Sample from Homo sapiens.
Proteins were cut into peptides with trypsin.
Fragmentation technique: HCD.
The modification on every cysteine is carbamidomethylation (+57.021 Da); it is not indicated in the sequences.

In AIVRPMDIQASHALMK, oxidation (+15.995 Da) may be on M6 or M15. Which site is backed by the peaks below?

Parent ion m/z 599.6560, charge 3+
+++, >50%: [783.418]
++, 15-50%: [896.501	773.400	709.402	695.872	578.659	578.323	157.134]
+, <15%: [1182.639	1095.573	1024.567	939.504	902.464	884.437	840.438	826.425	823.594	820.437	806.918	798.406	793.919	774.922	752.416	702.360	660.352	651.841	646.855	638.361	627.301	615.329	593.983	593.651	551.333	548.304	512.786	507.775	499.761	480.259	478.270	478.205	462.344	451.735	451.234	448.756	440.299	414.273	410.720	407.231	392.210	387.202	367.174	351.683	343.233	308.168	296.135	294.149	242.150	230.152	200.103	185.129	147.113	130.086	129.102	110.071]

With the modification on M15 there is a fit to y7 at 773.400, b7 at 783.418 and b8 at 896.501; with it on M6 there is not. The modification resides on M15; written in full, AIVRPMDIQASHALM[Oxidation]K.

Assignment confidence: near certain
Matched peaks: 110.071 H immonium, 129.102 y1-H2O, 130.086 y1-NH3, 147.113 y1, 157.134 a2, 185.129 b2, 200.103 internal QA, 230.152 y2-CH4SO, 242.150 internal IQ, 294.149 y2, 296.135 internal ASH, 308.168 y5++, 343.233 y3-CH4SO, 351.683 y6++, 367.174 internal ASHA, 387.202 y7++, 392.210 b7++, 407.231 y3, 414.273 y4-CH4SO, 440.299 b4, 448.756 b8++, 451.234 y8++, 478.270 y4, 507.775 y9++, 512.786 b9++, 548.304 b10++, 551.333 y5-CH4SO, 578.323 prec-CH4SO+++, 578.659 prec-CH4SO+++ M+1, 593.651 prec-H2O+++, 593.983 prec-NH3+++, 615.329 y5, 638.361 y6-CH4SO, 651.841 b12-NH3++, 660.352 b12++, 695.872 b13++, 702.360 y6, 709.402 y7-CH4SO, 752.416 b14++, 773.400 y7, 774.922 y14-CH4SO++, 783.418 b7, 798.406 y14-NH3++, 806.918 y14++, 884.437 y8-NH3, 896.501 b8, 1024.567 b9, 1182.639 b11